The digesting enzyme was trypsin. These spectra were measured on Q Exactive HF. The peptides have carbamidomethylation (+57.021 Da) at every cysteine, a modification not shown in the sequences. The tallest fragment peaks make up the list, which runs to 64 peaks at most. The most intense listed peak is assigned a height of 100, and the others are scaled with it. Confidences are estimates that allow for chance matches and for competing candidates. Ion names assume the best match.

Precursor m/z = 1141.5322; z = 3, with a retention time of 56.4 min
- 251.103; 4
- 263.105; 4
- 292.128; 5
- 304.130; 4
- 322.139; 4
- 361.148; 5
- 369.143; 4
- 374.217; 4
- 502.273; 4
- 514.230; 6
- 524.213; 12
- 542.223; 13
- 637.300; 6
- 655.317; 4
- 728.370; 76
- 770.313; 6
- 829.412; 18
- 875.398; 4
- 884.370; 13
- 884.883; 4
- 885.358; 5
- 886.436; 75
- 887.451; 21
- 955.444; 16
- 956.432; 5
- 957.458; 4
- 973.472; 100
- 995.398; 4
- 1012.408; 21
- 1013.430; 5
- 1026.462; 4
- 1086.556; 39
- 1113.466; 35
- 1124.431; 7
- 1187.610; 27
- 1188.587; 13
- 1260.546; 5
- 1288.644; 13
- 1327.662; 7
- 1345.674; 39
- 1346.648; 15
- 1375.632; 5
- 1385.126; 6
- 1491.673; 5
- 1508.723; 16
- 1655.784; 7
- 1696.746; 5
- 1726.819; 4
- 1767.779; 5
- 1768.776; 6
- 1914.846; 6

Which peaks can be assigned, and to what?
374.217 y3 +QAR, 502.273 y4 +Q, 728.370 y6 +PE, 829.412 y7 +T, 886.436 y8 +G, 973.472 y9 +S, 1086.556 y10 +L, 1187.610 y11 +T, 1288.644 y12 +T, 1345.674 y13 +G, 1508.723 y14 +Y, 1655.784 y15 +F, 1726.819 y16 +A, 251.103 b2 +SY, 322.139 b3 +A, 542.223 b5 +GY, 655.317 b6 +L, 1696.746 b15, 1767.779 b16 +A, 1914.846 b17 +F, 955.444 y9-H2O, 956.432 y9-NH3, 1327.662 y13-H2O, 1375.632 y25-H2O^2, 304.130 b3-H2O, 361.148 b4-H2O, 524.213 b5-H2O, 637.300 b6-H2O, 875.398 b16-H2O^2, 1260.546 b23-NH3^2, 514.230 a5, 263.105 int(DF), 292.128 int(YAG), 1768.776 b16 isotope

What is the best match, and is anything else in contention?
SYAGYLSSDFDKTNFAFYGTTLSGTPEQQAR [0.99]

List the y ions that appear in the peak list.
y3, y4, y6, y7, y8, y9, y10, y11, y12, y13, y14, y15 and y16.

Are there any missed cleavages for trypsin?
Yes: after K12 (1 in all).